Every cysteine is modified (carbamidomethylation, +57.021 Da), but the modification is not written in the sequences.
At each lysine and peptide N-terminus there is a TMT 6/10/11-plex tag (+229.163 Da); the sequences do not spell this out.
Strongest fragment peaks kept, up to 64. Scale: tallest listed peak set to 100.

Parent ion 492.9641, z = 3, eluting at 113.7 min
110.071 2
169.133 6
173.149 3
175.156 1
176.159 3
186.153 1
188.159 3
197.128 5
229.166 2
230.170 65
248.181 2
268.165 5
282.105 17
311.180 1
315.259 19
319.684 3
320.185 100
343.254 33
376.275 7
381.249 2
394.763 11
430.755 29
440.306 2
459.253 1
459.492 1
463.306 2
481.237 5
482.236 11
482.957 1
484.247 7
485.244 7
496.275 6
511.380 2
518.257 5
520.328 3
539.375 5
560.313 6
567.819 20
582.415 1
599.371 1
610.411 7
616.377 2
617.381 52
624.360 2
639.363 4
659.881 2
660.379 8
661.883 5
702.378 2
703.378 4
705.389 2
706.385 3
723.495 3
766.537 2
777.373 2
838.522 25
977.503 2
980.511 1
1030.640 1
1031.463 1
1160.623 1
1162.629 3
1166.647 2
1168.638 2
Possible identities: no reliable match
Precursor neutral mass: 1475.870 Da

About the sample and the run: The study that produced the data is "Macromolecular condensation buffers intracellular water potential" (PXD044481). Sample: Mus musculus. The sample was digested using trypsin. Note that the data were acquired on Q Exactive with HCD fragmentation.